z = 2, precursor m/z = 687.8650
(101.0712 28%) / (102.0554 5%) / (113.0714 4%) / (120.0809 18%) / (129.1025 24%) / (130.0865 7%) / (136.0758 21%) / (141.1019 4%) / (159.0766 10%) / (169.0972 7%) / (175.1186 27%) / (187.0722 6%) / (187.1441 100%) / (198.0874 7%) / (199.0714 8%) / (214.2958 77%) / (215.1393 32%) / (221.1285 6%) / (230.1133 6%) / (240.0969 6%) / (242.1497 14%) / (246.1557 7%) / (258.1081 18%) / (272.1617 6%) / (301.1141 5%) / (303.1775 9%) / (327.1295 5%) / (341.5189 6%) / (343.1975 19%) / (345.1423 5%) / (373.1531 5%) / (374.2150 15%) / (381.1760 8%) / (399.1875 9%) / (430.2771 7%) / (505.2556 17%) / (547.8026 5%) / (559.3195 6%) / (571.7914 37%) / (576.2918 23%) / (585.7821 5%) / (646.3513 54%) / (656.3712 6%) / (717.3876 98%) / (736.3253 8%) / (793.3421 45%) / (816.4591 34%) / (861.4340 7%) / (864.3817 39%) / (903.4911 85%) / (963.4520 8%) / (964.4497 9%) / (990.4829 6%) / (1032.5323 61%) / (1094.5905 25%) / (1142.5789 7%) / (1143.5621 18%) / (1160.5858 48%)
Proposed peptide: TIQESVASELAAR [99%]
Mods: none; Molecular formula: C57H99N17O22; Error: +0.3 ppm; Bonds covered: 10 of 12; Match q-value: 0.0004; Residues the ladder does not order: T1-I2, L10-A11
Peak identities:
  101.0712 imm. Q
  102.0554 imm. E
  159.0766 internal-AS
  175.1186 y1
  187.1441 a2
  215.1393 b2
  230.1133 internal-QE-CO
  240.0969 internal-QE-H2O
  242.1497 internal-IQ
  246.1557 y2
  258.1081 internal-QE
  327.1295 internal-QES-H2O
  343.1975 b3
  345.1423 internal-QES
  430.2771 y4
  559.3195 y5
  571.7914 y11-H2O^2
  646.3513 y6
  717.3876 y7
  816.4591 y8
  903.4911 y9
  1032.5323 y10
  1142.5789 y11-H2O
  1143.5621 y11-NH3
  1160.5858 y11
Probable second peptide in the scan: GENEFGVM[Oxidation]SEVAGC[Carbamidomethyl]AMAGAR (3+, m/z 686.96): b2 187.0722, b3 301.1141, y3 303.1775, y4 374.2150, y5 505.2556, y6 576.2918, y7 736.3253, y8 793.3421, y9 864.3817, y10 963.4520

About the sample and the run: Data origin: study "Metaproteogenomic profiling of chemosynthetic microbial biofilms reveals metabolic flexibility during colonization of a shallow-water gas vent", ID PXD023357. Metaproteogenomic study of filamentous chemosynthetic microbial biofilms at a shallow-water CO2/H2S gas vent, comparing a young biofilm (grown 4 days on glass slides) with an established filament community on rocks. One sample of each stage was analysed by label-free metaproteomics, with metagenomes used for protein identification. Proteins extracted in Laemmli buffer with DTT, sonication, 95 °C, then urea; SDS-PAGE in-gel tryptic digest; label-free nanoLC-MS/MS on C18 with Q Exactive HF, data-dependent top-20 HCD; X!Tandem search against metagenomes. Conditions of this sample: organism: microbial mat metagenome (Epsilon- and Gammaproteobacteria); material: filamentous microbial biofilm; setting: shallow-water marine gas vent, about 3 m depth; extract: total protein, Laemmli buffer and urea, in-gel trypsin digest; method: label-free nanoLC-MS/MS, C18, Q Exactive HF, data-dependent acquisition. The protease here was trypsin.